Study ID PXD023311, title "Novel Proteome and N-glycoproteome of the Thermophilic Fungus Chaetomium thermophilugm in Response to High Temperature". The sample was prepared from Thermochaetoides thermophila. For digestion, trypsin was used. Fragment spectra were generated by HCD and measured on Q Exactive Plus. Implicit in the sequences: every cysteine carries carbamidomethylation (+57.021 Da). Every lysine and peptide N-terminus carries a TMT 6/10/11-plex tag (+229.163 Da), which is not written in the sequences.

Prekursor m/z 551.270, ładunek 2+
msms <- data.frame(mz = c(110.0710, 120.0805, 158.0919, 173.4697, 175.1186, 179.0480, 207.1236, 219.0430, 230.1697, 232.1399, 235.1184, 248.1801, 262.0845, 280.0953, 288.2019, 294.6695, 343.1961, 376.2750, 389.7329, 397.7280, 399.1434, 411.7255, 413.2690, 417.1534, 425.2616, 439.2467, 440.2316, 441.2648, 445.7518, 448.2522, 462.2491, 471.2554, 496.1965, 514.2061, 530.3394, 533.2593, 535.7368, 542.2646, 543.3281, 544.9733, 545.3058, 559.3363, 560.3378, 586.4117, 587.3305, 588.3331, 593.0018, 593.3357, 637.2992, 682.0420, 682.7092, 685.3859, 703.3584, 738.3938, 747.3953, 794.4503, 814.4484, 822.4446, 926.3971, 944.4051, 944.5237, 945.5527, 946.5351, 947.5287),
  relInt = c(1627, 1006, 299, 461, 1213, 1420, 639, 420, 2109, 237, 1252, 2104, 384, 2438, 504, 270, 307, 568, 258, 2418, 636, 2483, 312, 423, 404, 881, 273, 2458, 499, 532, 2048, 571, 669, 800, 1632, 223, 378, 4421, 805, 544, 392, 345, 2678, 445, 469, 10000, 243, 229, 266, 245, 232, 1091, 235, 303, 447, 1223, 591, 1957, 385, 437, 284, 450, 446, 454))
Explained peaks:
  179.0480 y1+
  280.0953 y2+
  417.1534 y3+
  514.2061 y4+
  441.2648 b2+
  588.3331 b3+
  685.3859 b4+
  822.4446 b5+
  411.7255 b5++
  462.2491 b6++
  262.0845 y2-H2O+
  399.1434 y3-H2O+
  496.1965 y4-H2O+
  413.2690 a2+
  560.3378 a3+
  794.4503 a5+
  542.2646 precursor-H2O++
  207.1236 internal PH-CO
  235.1184 internal PH
  110.0710 Imm-H
  120.0805 Imm-F
  230.1697 intact tag
Ranking:
#1 PNFPHTC, probability 0.95
Calculated mass: 1100.5276 Da
Bond coverage: 5 of 6
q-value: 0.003
Order taken from the database: P1-N2